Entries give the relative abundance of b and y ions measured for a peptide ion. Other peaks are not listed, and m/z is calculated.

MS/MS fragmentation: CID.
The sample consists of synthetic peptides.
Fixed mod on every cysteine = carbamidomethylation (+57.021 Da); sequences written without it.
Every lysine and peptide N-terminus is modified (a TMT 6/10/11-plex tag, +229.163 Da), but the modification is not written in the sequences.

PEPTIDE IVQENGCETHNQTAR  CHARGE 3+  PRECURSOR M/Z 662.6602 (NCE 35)
{589.305, 100} = y_5 / {644.278, 75} = y_11^2 / {699.424, 75} = b_4 / {726.364, 68} = y_6 / {570.381, 46} = b_3 / {827.412, 45} = y_7 / {870.488, 35} = b_6 / {587.257, 33} = y_10^2 / {756.359, 33} = b_11^2 / {414.210, 32} = y_7^2 /
{442.323, 32} = b_2 / {813.467, 31} = b_5 / {363.686, 29} = y_6^2 / {906.431, 29} = b_14^2 / {956.454, 27} = y_8 / {475.262, 25} = y_4 / {820.388, 25} = b_12^2 / {558.746, 20} = y_9^2 / {822.363, 20} = y_14^2 / {1159.562, 19} = b_8 /
{1260.609, 18} = b_9 / {347.204, 17} = y_3 / {343.254, 15} = b_1 / {1030.519, 11} = b_7 / {708.800, 10} = y_12^2 / {1173.507, 8} = y_10 / {246.156, 6} = y_2 / {1116.485, 6} = y_9 / {478.731, 5} = y_8^2 / {772.829, 4} = y_13^2 /
{1287.549, 2} = y_11 / {1416.592, 1} = y_12

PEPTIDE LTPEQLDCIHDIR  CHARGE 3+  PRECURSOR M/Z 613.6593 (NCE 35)
{776.387, 100} = b_11^2 / {288.203, 33} = y_2 / {540.289, 19} = y_4 / {444.302, 12} = b_2 / {670.397, 12} = b_4 / {798.456, 12} = b_5 / {832.929, 12} = b_12^2 / {928.431, 12} = y_7 / {718.874, 10} = b_10^2 / {813.404, 10} = y_6 /
{403.230, 7} = y_3 / {585.290, 7} = y_9^2 / {521.261, 5} = y_8^2 / {653.373, 5} = y_5 / {1026.567, 5} = b_7 / {1041.515, 5} = y_8 / {1299.682, 5} = b_9 / {270.648, 2} = y_4^2 / {407.205, 2} = y_6^2 / {541.355, 2} = b_3 /
{911.540, 2} = b_6

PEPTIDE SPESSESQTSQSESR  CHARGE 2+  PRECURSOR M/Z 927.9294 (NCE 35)
{1538.656, 100} = y_14 / {1009.454, 69} = y_9 / {1312.561, 56} = y_12 / {846.404, 45} = b_6 / {317.202, 42} = b_1 / {543.298, 36} = b_3 / {1061.495, 33} = b_8 / {794.364, 31} = y_7 / {1593.708, 21} = b_13 / {693.316, 19} = y_6 /
{1225.529, 19} = y_11 / {769.832, 18} = y_14^2 / {1377.633, 17} = b_11 / {630.330, 16} = b_4 / {1162.542, 15} = b_9 / {717.362, 13} = b_5 / {1138.497, 10} = y_10 / {1249.575, 10} = b_10 / {478.226, 8} = y_4 / {1680.740, 7} = b_14 /
{262.151, 6} = y_2 / {1441.604, 6} = y_13 / {1464.665, 6} = b_12 / {606.284, 4} = y_5 / {933.436, 4} = b_7 / {414.255, 3} = b_2 / {461.715, 2} = y_8^2 / {391.194, 1} = y_3

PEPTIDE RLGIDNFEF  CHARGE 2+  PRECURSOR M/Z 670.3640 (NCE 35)
{392.748, 100} = b_5^2 / {587.825, 49} = b_8^2 / {784.488, 19} = b_5 / {523.303, 18} = b_7^2 / {449.769, 9} = b_6^2 / {556.377, 4} = b_3 / {386.271, 3} = b_1 / {898.531, 3} = b_6 / {1045.599, 3} = b_7 / {1174.642, 2} = b_8 /
{335.234, 1} = b_4^2 / {499.355, 1} = b_2

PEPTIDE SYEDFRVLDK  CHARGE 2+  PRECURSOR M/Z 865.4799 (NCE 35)
{724.335, 100} = b_4 / {1354.684, 93} = b_9 / {1006.625, 70} = y_6 / {376.276, 67} = y_1 / {677.846, 41} = b_9^2 / {503.816, 26} = y_6^2 / {609.308, 11} = b_3 / {703.455, 10} = y_4 / {1239.657, 7} = b_8 / {491.303, 6} = y_2 /
{561.329, 6} = y_7^2 / {1121.652, 6} = y_7 / {604.387, 4} = y_3 / {625.851, 4} = y_8^2 / {707.382, 4} = y_9^2 / {1027.505, 4} = b_6 / {317.202, 3} = b_1 / {480.266, 3} = b_2 / {514.256, 3} = b_6^2 / {620.332, 3} = b_8^2 /
{1126.573, 2} = b_7 / {1413.758, 2} = y_9 / {430.282, 1} = y_5^2 / {563.790, 1} = b_7^2 / {871.404, 1} = b_5 / {1250.694, 1} = y_8

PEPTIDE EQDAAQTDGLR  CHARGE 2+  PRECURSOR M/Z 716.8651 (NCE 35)
{1088.506, 100} = b_8 / {602.298, 97} = b_3 / {831.432, 82} = y_8 / {345.224, 78} = y_3 / {673.335, 15} = b_4 / {872.431, 15} = b_6 / {744.373, 11} = b_5 / {1074.517, 11} = y_10 / {359.213, 10} = b_1 / {487.271, 8} = b_2 /
{946.459, 8} = y_9 / {1258.611, 8} = b_10 / {760.395, 6} = y_7 / {1145.527, 6} = b_9 / {561.299, 4} = y_5 / {973.479, 4} = b_7 / {689.358, 3} = y_6 / {460.251, 2} = y_4

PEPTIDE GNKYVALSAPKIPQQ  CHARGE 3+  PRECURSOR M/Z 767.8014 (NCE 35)
{965.608, 100} = b_12^2 / {681.911, 86} = b_9^2 / {939.582, 71} = y_6 / {646.392, 55} = b_8^2 / {546.334, 47} = b_6^2 / {602.876, 41} = b_7^2 / {909.066, 33} = b_11^2 / {510.816, 30} = b_5^2 / {461.282, 16} = b_4^2 / {1097.652, 15} = y_8 /
{1010.620, 13} = y_7 / {372.188, 12} = y_3 / {1078.164, 9} = b_14^2 / {730.437, 8} = b_10^2 / {470.295, 7} = y_6^2 / {1362.815, 7} = b_9 / {921.556, 6} = b_4 / {1210.736, 5} = y_9 / {1281.773, 5} = y_10 / {1020.624, 4} = b_5 /
{1091.661, 4} = b_6 / {1204.745, 4} = b_7 / {379.750, 3} = b_3^2 / {605.871, 3} = y_9^2 / {690.924, 3} = y_11^2 / {842.530, 3} = y_5 / {1291.777, 3} = b_8 / {485.272, 2} = y_4 / {505.813, 2} = y_7^2 / {1014.135, 2} = b_13^2 /
{1008.106, 1} = y_14^2 / {1380.841, 1} = y_11

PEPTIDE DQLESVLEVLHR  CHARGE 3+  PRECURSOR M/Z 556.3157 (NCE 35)
{653.373, 100} = y_5 / {766.457, 72} = y_6 / {524.330, 60} = y_4 / {901.483, 50} = b_6 / {425.262, 47} = y_3 / {802.414, 35} = b_5 / {312.178, 33} = y_2 / {715.382, 31} = b_4 / {586.340, 29} = b_3 / {473.256, 21} = b_2 /
{746.914, 16} = b_11^2 / {952.557, 11} = y_8 / {175.119, 8} = y_1 / {541.304, 8} = y_9^2 / {433.266, 7} = y_7^2 / {865.525, 6} = y_7 / {1014.567, 6} = b_7 / {1143.609, 6} = b_8 / {262.669, 5} = y_4^2 / {327.190, 5} = y_5^2 /
{345.197, 3} = b_1 / {1355.762, 3} = b_10 / {213.135, 2} = y_3^2 / {476.782, 1} = y_8^2 / {1242.678, 1} = b_9

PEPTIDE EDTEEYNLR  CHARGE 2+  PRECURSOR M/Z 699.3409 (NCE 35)
{924.442, 100} = y_7 / {474.240, 94} = b_2 / {833.373, 82} = b_5 / {565.309, 68} = y_4 / {1110.479, 41} = b_7 / {996.436, 27} = b_6 / {1039.469, 26} = y_8 / {1223.563, 25} = b_8 / {694.352, 16} = y_5 / {704.330, 16} = b_4 /
{575.287, 14} = b_3 / {359.213, 13} = b_1 / {823.394, 9} = y_6 / {402.246, 8} = y_3 / {288.203, 4} = y_2

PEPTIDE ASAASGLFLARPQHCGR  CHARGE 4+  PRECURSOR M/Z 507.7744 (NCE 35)
{621.320, 100} = y_10^2 / {491.243, 53} = y_8^2 / {547.785, 37} = y_9^2 / {414.549, 35} = y_10^3 / {674.367, 31} = b_6 / {787.451, 17} = b_7 / {329.148, 11} = y_5^2 / {471.251, 10} = y_12^3 / {677.862, 10} = y_11^2 / {530.314, 9} = b_4 /
{452.244, 8} = y_11^3 / {459.276, 7} = b_3 / {706.372, 7} = y_12^2 / {455.725, 6} = y_7^2 / {617.346, 5} = b_5 / {365.526, 4} = y_9^3 / {637.875, 4} = b_11^2 / {750.430, 4} = b_13^2 / {377.674, 3} = y_6^2 / {392.171, 3} = y_3 /
{546.309, 3} = b_14^3 / {618.660, 3} = b_16^3 / {529.230, 2} = y_4 / {576.630, 2} = y_16^3 / {599.652, 2} = b_15^3 / {657.289, 2} = y_5 / {754.341, 2} = y_6 / {934.520, 2} = b_8 / {301.207, 1} = b_1 / {388.239, 1} = b_2